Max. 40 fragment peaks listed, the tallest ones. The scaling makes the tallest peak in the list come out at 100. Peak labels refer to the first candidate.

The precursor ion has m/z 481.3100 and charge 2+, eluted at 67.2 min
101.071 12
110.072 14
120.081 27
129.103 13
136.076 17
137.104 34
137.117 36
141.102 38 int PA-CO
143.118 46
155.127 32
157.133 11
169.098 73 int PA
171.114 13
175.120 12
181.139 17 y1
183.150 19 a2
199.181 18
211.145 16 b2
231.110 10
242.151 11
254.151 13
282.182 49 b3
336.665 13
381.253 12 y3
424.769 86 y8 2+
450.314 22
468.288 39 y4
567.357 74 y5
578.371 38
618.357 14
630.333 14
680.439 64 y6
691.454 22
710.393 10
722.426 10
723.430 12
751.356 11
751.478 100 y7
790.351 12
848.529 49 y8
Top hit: IPAIVSLSR[Label:13C(6)]
Estimated probability: 99%
PTMs: a heavy SILAC label on R9; Calculated monoisotopic mass: 960.6063 Da; Intensity explained: 56%; Protein match: Zinc finger HIT domain-containing protein 2 (ZNHIT2, Q9UHR6); Species: Homo sapiens; Measured neutral mass: 960.605 Da

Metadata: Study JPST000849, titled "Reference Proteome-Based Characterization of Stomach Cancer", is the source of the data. Species: Homo sapiens. Sample details: strain: SNU-1; material: cells; health: stomach cancer; fraction: fraction 7. Proteolytic enzyme: trypsin. Tandem mass spectra were obtained on Q Exactive by means of HCD fragmentation.